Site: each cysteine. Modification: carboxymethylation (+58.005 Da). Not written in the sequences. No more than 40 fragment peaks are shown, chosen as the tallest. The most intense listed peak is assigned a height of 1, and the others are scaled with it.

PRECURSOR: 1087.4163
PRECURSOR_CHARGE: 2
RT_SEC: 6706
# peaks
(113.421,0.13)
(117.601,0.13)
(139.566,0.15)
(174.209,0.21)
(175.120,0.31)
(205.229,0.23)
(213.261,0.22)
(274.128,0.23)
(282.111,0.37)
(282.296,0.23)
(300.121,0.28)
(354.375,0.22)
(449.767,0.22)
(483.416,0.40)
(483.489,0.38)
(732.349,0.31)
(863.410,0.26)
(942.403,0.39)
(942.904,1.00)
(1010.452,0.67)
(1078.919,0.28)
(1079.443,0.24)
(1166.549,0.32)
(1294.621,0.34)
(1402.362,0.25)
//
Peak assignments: y8 at 1010.452; y17(2+) at 942.403; internal PSD-18 at 282.111; y12 at 1294.621; y10 at 1166.549; y6 at 732.349; y1 at 175.120; precursor-17(2+) at 1078.919; internal PSD at 300.121
Assignment: ECPSDECGAGVFMASHFDR (90%)
PTMs: only the fixed ones | Elemental formula: C89H128N24O34S3 | Error: -0.3 ppm | Backbone bonds with an ion: 6 of 18 | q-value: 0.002 | Protein: Ubiquitin-ribosomal protein eS31 fusion protein (RPS27A, P62979) | Residues: 120-138 | Organism: Homo sapiens

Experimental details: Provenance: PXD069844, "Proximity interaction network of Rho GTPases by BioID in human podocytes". The sample originates from Homo sapiens. The proteins underwent trypsin digestion. Tandem mass spectra were obtained on Orbitrap Fusion.